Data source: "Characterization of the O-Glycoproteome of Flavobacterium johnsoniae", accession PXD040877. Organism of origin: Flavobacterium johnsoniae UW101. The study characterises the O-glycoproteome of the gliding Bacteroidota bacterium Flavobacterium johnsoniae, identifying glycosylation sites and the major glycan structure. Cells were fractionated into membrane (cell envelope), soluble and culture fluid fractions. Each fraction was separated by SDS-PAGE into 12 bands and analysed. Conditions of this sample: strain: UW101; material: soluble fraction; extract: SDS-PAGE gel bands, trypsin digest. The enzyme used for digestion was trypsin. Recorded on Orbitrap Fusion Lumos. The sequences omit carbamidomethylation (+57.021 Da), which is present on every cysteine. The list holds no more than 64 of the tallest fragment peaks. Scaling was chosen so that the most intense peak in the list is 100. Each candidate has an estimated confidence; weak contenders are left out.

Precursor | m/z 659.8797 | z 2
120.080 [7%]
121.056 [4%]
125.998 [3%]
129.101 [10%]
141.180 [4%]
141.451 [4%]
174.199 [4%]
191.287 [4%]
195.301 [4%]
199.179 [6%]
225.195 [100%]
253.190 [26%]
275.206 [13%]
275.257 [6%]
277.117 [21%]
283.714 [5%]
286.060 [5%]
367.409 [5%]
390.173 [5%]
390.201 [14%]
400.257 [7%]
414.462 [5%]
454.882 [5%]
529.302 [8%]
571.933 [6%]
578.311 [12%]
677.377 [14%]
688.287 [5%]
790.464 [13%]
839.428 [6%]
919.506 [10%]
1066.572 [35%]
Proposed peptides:
  (+26)-LIFEIVSTDKK	more likely than not
Observed mass: 1317.745 Da
Peaks accounted for: a2 at 225.195, y9 at 1066.572, b2 at 253.190, internal FE at 277.117, internal IFE at 390.201, y6 at 677.377, y2 at 275.206, y7 at 790.464, y5 at 578.311, y1-H2O at 129.101, y8 at 919.506, b4 at 529.302, imm. F at 120.080, b3 at 400.257